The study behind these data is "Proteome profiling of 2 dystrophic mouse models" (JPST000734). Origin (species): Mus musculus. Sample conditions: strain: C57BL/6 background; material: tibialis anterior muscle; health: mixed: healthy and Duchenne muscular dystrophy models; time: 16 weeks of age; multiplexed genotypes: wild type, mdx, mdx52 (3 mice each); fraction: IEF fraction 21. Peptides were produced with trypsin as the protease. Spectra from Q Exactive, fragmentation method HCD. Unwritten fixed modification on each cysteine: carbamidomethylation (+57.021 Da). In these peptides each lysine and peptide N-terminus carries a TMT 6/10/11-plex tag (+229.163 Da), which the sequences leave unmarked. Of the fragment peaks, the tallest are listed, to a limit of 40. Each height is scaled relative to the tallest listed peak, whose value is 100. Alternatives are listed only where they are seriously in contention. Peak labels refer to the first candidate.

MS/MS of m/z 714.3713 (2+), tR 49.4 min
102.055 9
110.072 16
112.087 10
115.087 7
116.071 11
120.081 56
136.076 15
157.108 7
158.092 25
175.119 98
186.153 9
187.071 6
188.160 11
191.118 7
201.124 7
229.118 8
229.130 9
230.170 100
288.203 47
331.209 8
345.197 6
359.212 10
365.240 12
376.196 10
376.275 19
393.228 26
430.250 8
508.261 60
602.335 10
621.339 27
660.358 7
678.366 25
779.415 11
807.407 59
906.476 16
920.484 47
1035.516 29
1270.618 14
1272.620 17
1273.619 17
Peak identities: 175.119 [y1 +R], 920.484 [y8], 393.228 [b1 +Y], 508.261 [b2 +D], 621.339 [b3 +L], 678.366 [b4 +G], 807.407 [b5 +E], 906.476 [b6 +V], 1035.516 [b7 +E], 157.108 [y1-18], 158.092 [y1-17], 229.130 [y2-17], 376.196 [y3-17], 660.358 [b4-18], 365.240 [a1], 779.415 [a5], 187.071 [GE internal], 201.124 [DL-28 internal], 229.118 [DL internal], 102.055 [Imm-E], 112.087 [Imm-R-17], 120.081 [Imm-F], 136.076 [Imm-Y], 230.170 [whole tag]
Peptide: YDLGEVEFAR (prob. 99%)
Precursor error: -1.0 ppm | Matched intensity: 76% | Bonds covered: 8 of 9 | Neutral mass: 1426.728 Da | Specificity: one end was not made by the enzyme